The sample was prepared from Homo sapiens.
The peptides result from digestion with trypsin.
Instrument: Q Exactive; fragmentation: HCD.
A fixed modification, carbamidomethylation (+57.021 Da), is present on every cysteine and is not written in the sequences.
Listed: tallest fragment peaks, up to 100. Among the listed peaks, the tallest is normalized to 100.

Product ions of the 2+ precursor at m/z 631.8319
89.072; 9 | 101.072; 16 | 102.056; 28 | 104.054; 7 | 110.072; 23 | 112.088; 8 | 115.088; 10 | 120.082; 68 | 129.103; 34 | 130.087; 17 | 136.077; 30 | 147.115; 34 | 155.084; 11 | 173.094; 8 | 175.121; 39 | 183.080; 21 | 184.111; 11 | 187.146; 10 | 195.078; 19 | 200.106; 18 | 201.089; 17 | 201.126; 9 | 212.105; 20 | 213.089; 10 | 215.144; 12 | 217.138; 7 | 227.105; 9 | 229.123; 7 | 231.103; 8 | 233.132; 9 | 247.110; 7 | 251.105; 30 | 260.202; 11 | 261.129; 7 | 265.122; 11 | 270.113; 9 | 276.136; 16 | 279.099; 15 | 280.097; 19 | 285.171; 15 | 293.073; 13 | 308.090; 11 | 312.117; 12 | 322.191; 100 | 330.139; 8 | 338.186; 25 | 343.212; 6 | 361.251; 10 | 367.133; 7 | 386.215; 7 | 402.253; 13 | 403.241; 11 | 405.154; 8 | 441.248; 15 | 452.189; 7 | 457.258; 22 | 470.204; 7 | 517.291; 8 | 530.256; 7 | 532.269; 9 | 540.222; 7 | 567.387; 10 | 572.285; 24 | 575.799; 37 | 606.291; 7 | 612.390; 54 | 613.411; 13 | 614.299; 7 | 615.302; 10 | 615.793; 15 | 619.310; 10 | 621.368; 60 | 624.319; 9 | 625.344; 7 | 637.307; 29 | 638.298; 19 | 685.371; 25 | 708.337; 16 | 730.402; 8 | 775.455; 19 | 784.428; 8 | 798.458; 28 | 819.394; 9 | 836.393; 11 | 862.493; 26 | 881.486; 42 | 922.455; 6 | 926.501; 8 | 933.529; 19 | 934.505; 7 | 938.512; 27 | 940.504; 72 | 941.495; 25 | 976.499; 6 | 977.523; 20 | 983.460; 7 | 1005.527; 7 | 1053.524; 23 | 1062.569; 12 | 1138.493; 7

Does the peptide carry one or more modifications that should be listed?
No, none to report.

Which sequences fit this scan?
EAEASYPILNR
Confidence: 0.99
Competing matches: none in contention

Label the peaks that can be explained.
102.056 (a1); 112.088 (imm. R-NH3); 136.077 (imm. Y); 173.094 (a2); 175.121 (y1); 183.080 (b2-H2O); 201.089 (b2); 402.253 (y3); 612.390 (y5); 775.455 (y6); 862.493 (y7); 933.529 (y8); 1062.569 (y9)

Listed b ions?
b2.

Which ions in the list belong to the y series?
y1, y3, y5, y6, y7, y8 and y9.